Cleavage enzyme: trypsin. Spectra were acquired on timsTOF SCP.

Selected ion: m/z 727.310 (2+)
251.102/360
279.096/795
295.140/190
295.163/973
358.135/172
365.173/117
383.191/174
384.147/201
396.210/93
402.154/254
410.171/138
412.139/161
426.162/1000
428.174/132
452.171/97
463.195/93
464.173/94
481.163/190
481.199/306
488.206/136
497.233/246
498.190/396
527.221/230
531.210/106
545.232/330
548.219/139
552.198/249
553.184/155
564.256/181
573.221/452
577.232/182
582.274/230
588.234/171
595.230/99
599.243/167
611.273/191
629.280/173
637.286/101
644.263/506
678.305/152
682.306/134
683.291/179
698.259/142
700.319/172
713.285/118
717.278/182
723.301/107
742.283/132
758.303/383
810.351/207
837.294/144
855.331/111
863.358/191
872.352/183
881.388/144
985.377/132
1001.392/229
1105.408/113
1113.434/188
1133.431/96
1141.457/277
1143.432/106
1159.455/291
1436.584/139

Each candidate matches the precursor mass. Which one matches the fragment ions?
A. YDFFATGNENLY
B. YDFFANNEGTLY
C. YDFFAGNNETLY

Candidate B. Looking at matched b and y ions, we get 7 for A, 12 for B and 8 for C.

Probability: 99%
Annotation:
ion	m/z
y2+	295.163
y3+	396.210
y5+	582.274
y7+	810.351
y8+	881.388
b2+	279.096
b3+	426.162
b4+	573.221
b5+	644.263
b6+	758.303
b7+	872.352
b8+	1001.392
b10+	1159.455
y5-H2O+	564.256
y6-H2O+	678.305
b7-NH3+	855.331
b10-H2O+	1141.457
a2+	251.102
a4+	545.232
internal FF	295.140
internal NNE	358.135